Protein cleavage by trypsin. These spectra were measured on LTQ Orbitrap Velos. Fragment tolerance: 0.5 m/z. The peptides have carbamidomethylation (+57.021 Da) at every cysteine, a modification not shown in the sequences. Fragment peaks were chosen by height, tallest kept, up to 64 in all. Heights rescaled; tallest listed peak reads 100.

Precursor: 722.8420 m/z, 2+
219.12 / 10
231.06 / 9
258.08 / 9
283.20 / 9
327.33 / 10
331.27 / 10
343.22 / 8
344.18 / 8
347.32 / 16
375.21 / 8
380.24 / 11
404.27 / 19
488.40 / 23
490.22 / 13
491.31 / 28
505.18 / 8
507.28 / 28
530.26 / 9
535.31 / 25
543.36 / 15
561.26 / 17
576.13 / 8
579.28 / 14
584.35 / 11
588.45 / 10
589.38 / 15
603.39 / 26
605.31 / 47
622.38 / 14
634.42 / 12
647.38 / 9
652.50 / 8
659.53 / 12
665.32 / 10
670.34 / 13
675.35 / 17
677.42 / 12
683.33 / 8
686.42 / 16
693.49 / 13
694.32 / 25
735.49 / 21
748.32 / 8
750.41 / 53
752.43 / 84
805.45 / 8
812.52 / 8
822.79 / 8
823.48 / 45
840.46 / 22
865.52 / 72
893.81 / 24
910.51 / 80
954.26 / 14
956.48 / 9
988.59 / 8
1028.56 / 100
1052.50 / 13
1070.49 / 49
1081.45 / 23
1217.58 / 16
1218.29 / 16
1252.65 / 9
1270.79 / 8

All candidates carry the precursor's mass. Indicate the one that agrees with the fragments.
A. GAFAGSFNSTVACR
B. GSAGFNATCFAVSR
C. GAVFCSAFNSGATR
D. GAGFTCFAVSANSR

(C)
Matched b and y ions per candidate: 9 for A, 5 for B, 17 for C and 3 for D.

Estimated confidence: very strong
Annotated peaks: 752.43 [y7], 910.51 [y9], 1070.49 [y10], 605.31 [y6], 823.48 [y8], 507.28 [a5], 491.31 [y5], 535.31 [b5], 1081.45 [b11-NH3], 840.46 [b8], 404.27 [y4], 675.35 [b7-H2O], 1217.58 [y11], 347.32 [y3], 622.38 [b6], 693.49 [b7], 1052.50 [y10-H2O], 665.32 [a7], 1252.65 [b13-H2O], 805.45 [y8-H2O], 375.21 [b4]